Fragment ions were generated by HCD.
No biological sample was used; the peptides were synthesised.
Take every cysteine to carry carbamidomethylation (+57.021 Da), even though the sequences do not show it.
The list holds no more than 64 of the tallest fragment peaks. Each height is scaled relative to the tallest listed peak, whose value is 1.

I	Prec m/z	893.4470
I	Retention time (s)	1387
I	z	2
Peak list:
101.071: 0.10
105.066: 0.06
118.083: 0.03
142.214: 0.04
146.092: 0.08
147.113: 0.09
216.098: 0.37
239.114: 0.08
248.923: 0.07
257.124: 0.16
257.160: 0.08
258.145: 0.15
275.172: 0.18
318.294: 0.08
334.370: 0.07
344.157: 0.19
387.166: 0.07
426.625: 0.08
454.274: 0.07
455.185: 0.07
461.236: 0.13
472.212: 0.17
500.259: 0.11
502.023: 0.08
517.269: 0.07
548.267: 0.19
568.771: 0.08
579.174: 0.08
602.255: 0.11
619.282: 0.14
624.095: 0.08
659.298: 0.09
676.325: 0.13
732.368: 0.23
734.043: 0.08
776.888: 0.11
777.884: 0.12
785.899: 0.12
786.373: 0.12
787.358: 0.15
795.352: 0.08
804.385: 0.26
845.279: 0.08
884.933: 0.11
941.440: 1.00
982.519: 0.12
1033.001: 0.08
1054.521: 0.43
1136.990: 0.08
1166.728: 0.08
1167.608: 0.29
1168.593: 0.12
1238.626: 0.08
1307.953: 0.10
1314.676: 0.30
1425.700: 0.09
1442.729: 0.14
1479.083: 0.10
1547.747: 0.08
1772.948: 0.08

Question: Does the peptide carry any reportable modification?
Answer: No modifications to list.

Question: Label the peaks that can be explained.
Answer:
* 941.440 = y8
* 1054.521 = y9
* 216.098 = b2
* 1314.676 = y11
* 1167.608 = y10
* 804.385 = y7
* 732.368 = b6
* 548.267 = y5
* 344.157 = b3
* 275.172 = y2
* 472.212 = b4
* 257.124 = int. QQ
* 258.145 = y2-NH3
* 787.358 = y7-NH3
* 619.282 = b5
* 1442.729 = y12
* 676.325 = y6
* 461.236 = y4
* 785.899 = y13++
* 786.373 = y7-H2O
* 982.519 = b8
* 884.933 = p-NH3++
* 776.888 = y13-H2O++
* 602.255 = b5-NH3
* 101.071 = Imm-Q
* 659.298 = y6-NH3
* 1425.700 = y12-NH3
* 147.113 = y1
* 1238.626 = b10
* 257.160 = y2-H2O
* 455.185 = b4-NH3

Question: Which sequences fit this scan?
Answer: SQQQFLIHQQSGEQK
Certainty: high

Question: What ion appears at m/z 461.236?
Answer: Ion: y4. m/z: 461.236. Corresponds to the last 4 residues (GEQK), charge 1+.